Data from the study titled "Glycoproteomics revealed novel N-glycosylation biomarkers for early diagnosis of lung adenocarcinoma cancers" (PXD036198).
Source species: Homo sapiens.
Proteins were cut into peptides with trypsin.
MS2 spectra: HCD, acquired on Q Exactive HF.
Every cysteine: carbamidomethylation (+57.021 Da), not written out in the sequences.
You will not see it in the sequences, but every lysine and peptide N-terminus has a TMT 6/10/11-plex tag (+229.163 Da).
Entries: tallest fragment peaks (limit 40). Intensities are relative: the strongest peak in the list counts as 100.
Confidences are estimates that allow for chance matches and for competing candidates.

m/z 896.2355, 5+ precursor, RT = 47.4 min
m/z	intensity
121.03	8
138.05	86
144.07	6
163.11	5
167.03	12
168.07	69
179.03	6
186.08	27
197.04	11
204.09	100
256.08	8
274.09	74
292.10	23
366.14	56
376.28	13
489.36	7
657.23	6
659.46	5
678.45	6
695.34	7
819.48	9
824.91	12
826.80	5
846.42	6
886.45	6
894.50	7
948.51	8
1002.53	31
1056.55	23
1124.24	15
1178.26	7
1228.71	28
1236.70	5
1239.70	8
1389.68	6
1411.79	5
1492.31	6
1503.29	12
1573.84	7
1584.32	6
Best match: VVLHPNYSQVDIGLIK plus an N-glycan near 2223 Da; its composition is open, taking the precursor as the M+1 isotope peak
Probability: 0.90
Not ruled out: none
Neutral mass: 4476.141 Da
Fragment assignments: HexNAc fragment oxonium = 138.05, HexNAc fragment oxonium = 144.07, HexNAc-2H2O oxonium = 168.07, HexNAc-H2O oxonium = 186.08, HexNAc oxonium = 204.09, HexHexNAc oxonium = 366.14, y1 = 376.28, y2 = 489.36, y4 = 659.46, b4 = 678.45, Y1 3+ = 819.48, Y1 2+ = 1228.71, Y4 2+ = 1492.31